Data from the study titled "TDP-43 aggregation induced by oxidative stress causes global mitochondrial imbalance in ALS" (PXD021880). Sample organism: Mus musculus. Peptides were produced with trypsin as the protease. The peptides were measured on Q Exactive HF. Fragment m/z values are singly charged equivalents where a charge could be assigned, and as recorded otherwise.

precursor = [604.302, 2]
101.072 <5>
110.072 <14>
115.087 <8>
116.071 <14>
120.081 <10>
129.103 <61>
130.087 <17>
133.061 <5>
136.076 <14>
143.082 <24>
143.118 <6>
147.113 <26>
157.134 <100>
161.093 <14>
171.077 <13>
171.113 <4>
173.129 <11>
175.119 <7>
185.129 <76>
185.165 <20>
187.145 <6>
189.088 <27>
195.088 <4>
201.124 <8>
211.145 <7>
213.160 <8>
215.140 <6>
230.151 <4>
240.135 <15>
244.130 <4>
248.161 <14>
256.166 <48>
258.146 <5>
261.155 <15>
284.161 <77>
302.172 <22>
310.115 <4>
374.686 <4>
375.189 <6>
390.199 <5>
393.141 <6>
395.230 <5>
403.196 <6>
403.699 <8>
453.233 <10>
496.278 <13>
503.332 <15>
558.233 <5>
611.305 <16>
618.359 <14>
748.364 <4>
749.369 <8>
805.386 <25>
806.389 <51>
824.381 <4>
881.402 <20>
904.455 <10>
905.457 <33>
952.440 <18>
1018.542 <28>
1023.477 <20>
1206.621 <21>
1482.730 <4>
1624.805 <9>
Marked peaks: 133.061 [y1 +N], 261.155 [y2 +K], 390.199 [y3 +E], 824.381 [y7], 881.402 [y8 +G], 952.440 [y9 +A], 1023.477 [y10 +A], 185.129 [b2 +AL], 256.166 [b3 +A], 244.130 [y2-NH3], 157.134 [a2], 393.141 [internal-GGYD], 136.076 [Y immonium]
Potential peptides:
1. ALAAGGYDVEKN (99%)
Modified residues: none; Elemental formula: C52H82N14O19; Intensity explained: 31%; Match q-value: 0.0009; Peptide ends: one end was not made by the enzyme